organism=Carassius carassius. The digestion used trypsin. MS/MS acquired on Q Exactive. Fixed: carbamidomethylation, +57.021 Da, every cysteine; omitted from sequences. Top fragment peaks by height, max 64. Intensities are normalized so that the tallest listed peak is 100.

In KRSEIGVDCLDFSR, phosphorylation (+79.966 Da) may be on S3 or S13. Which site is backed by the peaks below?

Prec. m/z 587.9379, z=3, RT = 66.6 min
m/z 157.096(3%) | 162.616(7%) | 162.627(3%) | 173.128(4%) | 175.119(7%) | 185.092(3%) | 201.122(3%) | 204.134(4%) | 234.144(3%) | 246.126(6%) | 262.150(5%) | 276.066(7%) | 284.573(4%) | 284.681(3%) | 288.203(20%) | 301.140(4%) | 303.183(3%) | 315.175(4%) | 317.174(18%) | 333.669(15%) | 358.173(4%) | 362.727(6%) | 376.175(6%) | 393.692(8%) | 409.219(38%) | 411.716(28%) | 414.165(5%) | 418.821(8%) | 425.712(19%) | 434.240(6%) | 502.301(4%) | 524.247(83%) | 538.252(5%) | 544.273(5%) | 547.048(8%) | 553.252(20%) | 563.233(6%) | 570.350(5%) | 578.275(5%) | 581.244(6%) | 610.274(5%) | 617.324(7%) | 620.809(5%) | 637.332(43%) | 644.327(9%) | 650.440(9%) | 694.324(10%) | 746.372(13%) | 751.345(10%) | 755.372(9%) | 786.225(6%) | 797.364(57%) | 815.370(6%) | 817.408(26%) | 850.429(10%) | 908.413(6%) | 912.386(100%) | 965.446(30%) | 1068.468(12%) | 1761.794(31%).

Result: site S3, KRS(+79.97)EIGVDCLDFSR. Ion evidence (y4 at 524.247, y6 at 797.364 and y7 at 912.386) fits S3, not S13.

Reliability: confident, 99%
Peak identities:
  912.386 y7
  524.247 y4
  797.364 y6
  637.332 y5
  409.219 y3
  1761.794 p
  965.446 b8
  553.252 a4
  425.712 b7 2+
  1068.468 y9
  850.429 b7
  751.345 b6
  694.324 b5
  276.066 internal DC
  175.119 y1
  563.233 b9 2+
  376.175 b6 2+
  434.240 b8-H3PO4 2+
  581.244 b4
  262.150 y2
  157.096 internal GV